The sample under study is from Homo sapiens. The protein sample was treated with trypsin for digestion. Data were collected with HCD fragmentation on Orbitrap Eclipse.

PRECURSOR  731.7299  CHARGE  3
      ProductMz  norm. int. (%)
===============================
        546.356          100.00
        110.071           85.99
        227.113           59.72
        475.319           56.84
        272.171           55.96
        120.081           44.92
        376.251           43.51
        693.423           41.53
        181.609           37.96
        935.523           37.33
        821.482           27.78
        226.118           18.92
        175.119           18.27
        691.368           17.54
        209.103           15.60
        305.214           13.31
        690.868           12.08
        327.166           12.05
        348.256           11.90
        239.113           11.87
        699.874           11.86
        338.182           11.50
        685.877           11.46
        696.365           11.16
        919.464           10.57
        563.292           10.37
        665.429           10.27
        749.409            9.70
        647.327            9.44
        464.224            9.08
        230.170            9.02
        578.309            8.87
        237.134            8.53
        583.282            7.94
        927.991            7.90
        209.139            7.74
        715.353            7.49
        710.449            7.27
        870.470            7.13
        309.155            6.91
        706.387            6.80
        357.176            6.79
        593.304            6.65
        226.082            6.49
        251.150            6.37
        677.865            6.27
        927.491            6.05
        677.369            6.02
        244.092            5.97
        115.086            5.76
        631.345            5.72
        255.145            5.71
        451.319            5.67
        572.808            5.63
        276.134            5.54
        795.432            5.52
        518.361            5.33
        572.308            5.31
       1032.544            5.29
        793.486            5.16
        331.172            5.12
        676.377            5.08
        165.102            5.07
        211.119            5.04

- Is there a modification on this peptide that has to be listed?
  Yes, it bears a TMTpro tag on the N-terminus.

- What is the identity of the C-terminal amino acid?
  Alanine, i.e. A.

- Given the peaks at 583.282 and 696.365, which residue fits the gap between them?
  They sit 113.083 apart, and that matches leucine or isoleucine (L/I) (residue mass 113.084).

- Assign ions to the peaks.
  [(110.071, "immonium H"), (120.081, "immonium F"), (209.103, "y2-18"), (209.139, "HV-28 internal"), (211.119, "TH-28 internal"), (226.082, "EN-18 internal"), (226.118, "PQ internal"), (227.113, "y2"), (237.134, "HV internal"), (239.113, "TH internal"), (244.092, "EN internal"), (251.150, "LH internal"), (276.134, "FQ internal"), (305.214, "cleaved tag"), (309.155, "PQT-18 internal"), (327.166, "PQT internal"), (338.182, "THV internal"), (348.256, "a1"), (357.176, "IEN internal"), (376.251, "b1"), (464.224, "PQTH internal"), (475.319, "b2"), (518.361, "a3"), (546.356, "b3"), (563.292, "PQTHV internal"), (583.282, "y5"), (665.429, "a4"), (676.377, "PQTHVI internal"), (690.868, "b10-18^2"), (691.368, "b10-18^2 iso1"), (693.423, "b4"), (696.365, "y6"), (699.874, "b10^2"), (749.409, "b11^2"), (793.486, "a5"), (795.432, "y7"), (821.482, "b5"), (870.470, "b13^2"), (927.491, "b14^2"), (927.991, "b14^2 iso1"), (935.523, "b6")]

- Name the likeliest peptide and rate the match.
  (tmtpro)-AVAFQNPQTHVIENLHA
Est. probability: 0.99

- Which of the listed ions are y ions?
  y2, y5, y6 and y7.

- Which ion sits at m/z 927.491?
  At m/z 927.491: b14^2, corresponding to the first 14 residues (AVAFQNPQTHVIEN), charge 2+.

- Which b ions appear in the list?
  b1, b2, b3, b4, b5, b6, b10, b11, b13 and b14.